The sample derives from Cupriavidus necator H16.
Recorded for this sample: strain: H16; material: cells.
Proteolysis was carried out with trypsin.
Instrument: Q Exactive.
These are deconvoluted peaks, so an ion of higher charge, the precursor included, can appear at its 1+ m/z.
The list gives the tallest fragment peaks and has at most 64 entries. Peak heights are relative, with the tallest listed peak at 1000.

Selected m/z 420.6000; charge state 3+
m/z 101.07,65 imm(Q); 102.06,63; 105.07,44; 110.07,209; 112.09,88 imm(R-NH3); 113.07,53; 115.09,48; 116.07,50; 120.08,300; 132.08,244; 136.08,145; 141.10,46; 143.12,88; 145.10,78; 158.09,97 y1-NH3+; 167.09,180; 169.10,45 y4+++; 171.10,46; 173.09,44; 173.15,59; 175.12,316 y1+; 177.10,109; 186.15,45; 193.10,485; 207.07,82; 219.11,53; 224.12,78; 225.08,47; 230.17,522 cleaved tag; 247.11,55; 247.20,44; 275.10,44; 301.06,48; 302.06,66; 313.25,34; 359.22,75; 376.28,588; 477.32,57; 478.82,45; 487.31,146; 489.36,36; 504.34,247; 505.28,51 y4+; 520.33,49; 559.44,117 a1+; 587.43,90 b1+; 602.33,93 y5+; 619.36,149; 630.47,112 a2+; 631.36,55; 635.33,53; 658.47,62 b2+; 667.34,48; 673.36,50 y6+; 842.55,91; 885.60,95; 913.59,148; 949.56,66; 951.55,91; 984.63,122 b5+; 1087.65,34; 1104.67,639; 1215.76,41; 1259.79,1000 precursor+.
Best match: [+229.1629]-K[+229.1629]APQTTR
Confidence: 0.45
Not ruled out: [+229.1629]-K[+229.1629]APSAATR - 0.35; none of these - 0.20